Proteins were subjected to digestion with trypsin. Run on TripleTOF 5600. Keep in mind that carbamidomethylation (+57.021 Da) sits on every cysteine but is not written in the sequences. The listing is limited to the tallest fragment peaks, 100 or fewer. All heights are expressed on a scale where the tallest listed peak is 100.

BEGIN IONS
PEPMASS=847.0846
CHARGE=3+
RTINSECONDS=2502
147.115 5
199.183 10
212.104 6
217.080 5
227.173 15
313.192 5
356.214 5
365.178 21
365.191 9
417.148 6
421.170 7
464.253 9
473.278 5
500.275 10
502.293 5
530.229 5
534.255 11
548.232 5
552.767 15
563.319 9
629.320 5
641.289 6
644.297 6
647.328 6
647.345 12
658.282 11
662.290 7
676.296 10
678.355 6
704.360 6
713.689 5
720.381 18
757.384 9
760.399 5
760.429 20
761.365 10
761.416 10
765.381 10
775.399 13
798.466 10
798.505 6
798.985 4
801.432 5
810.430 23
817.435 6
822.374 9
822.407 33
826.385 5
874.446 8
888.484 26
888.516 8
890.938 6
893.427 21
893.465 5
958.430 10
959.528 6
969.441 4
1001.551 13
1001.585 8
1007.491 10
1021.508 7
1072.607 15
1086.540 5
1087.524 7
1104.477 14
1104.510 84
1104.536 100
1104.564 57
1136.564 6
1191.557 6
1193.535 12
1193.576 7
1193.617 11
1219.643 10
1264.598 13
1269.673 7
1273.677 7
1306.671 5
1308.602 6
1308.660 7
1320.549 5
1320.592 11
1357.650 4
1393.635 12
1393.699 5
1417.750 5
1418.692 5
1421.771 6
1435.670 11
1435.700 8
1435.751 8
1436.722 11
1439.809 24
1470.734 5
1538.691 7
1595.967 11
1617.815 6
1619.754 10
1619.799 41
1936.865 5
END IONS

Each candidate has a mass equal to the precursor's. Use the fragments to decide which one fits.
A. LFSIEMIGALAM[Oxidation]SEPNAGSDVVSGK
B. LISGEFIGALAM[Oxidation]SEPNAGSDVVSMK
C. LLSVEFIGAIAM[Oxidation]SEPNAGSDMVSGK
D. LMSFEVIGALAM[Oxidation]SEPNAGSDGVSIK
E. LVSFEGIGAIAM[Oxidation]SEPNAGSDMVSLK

(B)
The number of matched b and y ions is 2 for A, 25 for B, 2 for C, 2 for D and 2 for E.

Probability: 99%
Peak assignments:
mz,ion
147.12,y1
365.19,y3
464.25,y4
563.32,y5
678.36,y6
765.38,y7
822.41,y8
893.43,y9
1007.49,y10
1104.54,y11
552.77,y11^2+
1320.59,y13
1538.69,y15
826.39,y16^2+
227.17,b2
500.28,b5
647.35,b6
760.43,b7
817.44,b8
888.48,b9
1001.55,b10
1072.61,b11
1219.64,b12
1306.67,b13
1435.70,b14
1086.54,y11-H2O
1087.52,y11-NH3
1104.51,y22-H2O^2+
629.32,b6-H2O
199.18,a2
212.10,int PN
217.08,int SE
421.17,int SGEF